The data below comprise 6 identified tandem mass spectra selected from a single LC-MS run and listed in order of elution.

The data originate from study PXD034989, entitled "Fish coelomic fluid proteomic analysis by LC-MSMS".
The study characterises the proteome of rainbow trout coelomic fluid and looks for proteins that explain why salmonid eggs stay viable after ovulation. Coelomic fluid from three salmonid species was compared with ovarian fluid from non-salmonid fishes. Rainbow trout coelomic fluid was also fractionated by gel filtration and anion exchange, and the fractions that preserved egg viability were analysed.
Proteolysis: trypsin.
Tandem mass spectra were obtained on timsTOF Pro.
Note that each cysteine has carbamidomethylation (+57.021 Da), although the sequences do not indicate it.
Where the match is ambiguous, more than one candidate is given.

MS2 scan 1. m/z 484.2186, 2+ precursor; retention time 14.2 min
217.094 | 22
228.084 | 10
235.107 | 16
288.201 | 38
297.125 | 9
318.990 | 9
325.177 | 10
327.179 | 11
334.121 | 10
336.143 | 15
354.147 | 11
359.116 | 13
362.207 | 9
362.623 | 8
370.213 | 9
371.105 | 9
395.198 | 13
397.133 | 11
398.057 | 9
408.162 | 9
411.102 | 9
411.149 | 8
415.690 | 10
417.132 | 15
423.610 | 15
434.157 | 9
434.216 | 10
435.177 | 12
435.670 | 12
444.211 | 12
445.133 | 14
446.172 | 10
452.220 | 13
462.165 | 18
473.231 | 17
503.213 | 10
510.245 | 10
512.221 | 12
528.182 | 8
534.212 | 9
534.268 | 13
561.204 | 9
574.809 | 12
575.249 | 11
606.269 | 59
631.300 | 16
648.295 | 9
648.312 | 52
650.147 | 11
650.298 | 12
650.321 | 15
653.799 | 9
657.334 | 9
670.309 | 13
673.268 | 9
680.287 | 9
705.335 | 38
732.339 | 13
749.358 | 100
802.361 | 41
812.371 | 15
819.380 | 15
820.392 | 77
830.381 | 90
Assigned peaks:
y2 288.201
precursor-64(2+) 452.220
int TNMD 462.165
y4 534.268
y5 648.312
y6-17 732.339
y6 749.358
y7 820.392
Plausible peptides: {"M[Oxidation]ATNMDIR": "99%"}
Calculated mass: 966.4263 Da
Order not shown by the fragments: M5-D6, I7-R8

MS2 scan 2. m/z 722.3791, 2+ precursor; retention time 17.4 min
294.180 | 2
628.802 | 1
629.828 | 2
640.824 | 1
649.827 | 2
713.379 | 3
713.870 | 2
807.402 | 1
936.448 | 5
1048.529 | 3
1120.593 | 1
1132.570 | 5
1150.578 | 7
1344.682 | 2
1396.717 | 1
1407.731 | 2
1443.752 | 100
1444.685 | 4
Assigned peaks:
y2 294.180
precursor-18(2+) 713.379
precursor-17(2+) 713.870
b7 807.402
b8 936.448
y9 1120.593
b10-18 1132.570
b10 1150.578
y11 1344.682
precursor 1443.752
Plausible peptides: {"VSHTRPEEITFK": "90%"}
Calculated mass: 1442.7518 Da
Order not shown by the fragments: S2-H3, T4-E7, I9-T10, F11-K12

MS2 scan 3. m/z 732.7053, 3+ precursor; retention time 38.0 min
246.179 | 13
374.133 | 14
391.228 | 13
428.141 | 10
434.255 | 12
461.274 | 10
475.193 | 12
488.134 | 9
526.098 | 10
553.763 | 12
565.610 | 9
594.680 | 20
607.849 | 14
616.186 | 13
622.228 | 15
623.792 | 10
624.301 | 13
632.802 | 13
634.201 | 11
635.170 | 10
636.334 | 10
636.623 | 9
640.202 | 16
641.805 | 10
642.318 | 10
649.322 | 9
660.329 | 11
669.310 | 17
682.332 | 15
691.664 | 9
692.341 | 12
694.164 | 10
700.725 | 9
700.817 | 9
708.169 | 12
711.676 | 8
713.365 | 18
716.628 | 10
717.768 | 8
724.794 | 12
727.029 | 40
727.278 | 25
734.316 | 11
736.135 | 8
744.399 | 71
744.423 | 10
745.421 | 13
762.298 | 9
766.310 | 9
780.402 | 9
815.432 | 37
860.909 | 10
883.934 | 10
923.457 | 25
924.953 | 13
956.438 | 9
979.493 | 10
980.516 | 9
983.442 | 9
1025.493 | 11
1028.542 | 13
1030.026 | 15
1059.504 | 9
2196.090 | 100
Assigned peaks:
y2 246.179
y5 461.274
b12-18(2+) 632.802
b12(2+) 641.805
b6-18 649.322
b13-18(2+) 682.332
precursor-17(3+) 727.029
y7 744.399
y8 815.432
y19(2+) 979.493
b9 983.442
b20(2+) 1025.493
y10 1028.542
y20(2+) 1030.026
precursor 2196.090
Plausible peptides: {"HTIVSENSDGKNVAPWASGVK": "99%"}
Calculated mass: 2195.0971 Da
Order not shown by the fragments: I3-D9, G10-K11, P15-W16, A17-G19

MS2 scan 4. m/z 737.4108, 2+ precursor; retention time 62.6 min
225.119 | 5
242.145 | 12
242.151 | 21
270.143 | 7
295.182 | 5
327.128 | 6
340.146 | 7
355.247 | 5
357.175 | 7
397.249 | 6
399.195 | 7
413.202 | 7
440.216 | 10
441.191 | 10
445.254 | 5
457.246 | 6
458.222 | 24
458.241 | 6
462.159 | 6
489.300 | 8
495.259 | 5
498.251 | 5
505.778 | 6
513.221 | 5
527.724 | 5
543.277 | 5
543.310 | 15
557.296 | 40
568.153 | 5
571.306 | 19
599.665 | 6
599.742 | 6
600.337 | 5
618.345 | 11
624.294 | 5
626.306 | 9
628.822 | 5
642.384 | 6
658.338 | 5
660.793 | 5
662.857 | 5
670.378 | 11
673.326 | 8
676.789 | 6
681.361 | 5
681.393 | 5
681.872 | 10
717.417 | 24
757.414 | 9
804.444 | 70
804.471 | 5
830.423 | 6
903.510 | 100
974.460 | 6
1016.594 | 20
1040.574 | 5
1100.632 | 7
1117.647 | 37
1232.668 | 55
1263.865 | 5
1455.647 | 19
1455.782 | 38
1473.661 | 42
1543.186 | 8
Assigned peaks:
b2-17 225.119
b2 242.151
b3-17 340.146
b3 357.175
b4-18 440.216
b4-17 441.191
b4 458.222
y4 489.300
a5 543.310
b5 571.306
y5-18 600.337
y5 618.345
a6 642.384
b6 670.378
y6 717.417
b7 757.414
y7 804.444
y8 903.510
y9 1016.594
y10-17 1100.632
y10 1117.647
y11 1232.668
Plausible peptides: {"LQDTLVSVETQLK": "99%"}
Calculated mass: 1472.8086 Da
Order not shown by the fragments: L1-Q2, T10-K13

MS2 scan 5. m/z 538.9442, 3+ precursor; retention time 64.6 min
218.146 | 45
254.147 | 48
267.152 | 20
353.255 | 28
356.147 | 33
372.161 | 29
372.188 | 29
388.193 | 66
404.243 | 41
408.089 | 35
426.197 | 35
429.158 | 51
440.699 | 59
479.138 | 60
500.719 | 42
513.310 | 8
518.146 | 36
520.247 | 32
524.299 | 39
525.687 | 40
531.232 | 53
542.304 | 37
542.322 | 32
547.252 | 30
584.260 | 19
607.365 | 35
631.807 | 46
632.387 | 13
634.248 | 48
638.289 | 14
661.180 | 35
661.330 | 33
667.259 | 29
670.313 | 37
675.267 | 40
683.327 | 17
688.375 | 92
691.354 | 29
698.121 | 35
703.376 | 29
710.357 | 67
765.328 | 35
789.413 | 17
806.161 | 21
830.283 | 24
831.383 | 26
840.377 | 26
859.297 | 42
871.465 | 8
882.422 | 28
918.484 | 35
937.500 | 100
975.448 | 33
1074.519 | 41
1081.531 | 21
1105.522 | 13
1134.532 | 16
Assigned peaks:
y2 218.146
b3 254.147
int FHS 372.161
y4 404.243
int VYY 426.197
y10(2+) 631.807
b6-18 661.330
y6 688.375
y7 789.413
y8-18 918.484
b9 1074.519
y9-18 1081.531
Plausible peptides: {"VPGVYYFTFHSVAK": "99%"}
Calculated mass: 1613.8242 Da
Order not shown by the fragments: V1-G3, Y5-F7, S11-V12, A13-K14

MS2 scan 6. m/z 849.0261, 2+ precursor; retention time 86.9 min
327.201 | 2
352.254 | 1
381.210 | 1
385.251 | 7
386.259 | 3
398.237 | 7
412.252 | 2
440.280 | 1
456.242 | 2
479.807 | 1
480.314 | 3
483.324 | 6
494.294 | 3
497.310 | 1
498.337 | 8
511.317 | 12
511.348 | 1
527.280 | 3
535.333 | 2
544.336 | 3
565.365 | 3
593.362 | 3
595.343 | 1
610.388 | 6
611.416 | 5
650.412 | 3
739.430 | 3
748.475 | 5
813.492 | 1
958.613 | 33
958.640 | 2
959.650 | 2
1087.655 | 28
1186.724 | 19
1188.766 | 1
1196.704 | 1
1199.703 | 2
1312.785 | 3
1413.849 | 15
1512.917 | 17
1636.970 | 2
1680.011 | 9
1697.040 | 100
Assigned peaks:
int LVN 327.201
b4-17 381.210
y3 385.251
b4 398.237
int NLVE 456.242
y8(2+) 479.807
a5 483.324
b5-17 494.294
y4 498.337
b5 511.317
y9-18(2+) 535.333
y9(2+) 544.336
b6-17 593.362
b6 610.388
y5 611.416
y11(2+) 650.412
b7 739.430
y6 748.475
y8 958.613
y9 1087.655
y10 1186.724
b11 1199.703
b12 1312.785
y12 1413.849
y13 1512.917
precursor 1697.040
Plausible peptides: {"ALVNLVEPLHIIPLR": "99%"}
Calculated mass: 1696.0400 Da
Order not shown by the fragments: A1-L2, P8-L9, P13-R15